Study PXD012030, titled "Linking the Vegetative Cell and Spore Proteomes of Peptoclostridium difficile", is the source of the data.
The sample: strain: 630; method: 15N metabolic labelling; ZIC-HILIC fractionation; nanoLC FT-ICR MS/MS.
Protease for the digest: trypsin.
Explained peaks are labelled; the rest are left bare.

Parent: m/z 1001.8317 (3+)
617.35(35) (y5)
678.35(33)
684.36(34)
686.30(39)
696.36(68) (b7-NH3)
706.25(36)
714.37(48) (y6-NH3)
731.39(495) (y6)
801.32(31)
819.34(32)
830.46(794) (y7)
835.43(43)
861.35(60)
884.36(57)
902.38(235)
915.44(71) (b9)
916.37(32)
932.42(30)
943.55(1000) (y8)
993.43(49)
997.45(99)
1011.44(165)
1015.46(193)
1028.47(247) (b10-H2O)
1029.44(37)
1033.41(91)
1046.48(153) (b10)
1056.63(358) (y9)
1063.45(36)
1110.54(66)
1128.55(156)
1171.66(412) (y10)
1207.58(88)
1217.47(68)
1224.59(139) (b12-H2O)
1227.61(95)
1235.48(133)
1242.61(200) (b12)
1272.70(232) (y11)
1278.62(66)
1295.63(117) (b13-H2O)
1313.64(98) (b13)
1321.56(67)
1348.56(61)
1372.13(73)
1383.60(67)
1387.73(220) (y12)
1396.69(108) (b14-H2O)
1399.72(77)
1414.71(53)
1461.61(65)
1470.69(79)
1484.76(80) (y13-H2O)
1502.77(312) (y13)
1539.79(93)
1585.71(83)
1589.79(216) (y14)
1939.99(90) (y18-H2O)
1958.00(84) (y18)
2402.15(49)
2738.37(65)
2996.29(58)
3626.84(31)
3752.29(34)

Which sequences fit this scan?
ILNGESVSDMPVATSDDTDIIVNEDILK
Conf.: 99%

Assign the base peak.
The peak at m/z 943.55 comes from y8, that is, the last 8 residues (IVNEDILK), charge 1+.

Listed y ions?
y5, y6, y7, y8, y9, y10, y11, y12, y13, y14 and y18.

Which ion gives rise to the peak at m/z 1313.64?
The annotation at m/z 1313.64 is b13, which stands for the first 13 residues (ILNGESVSDMPVA), charge 1+.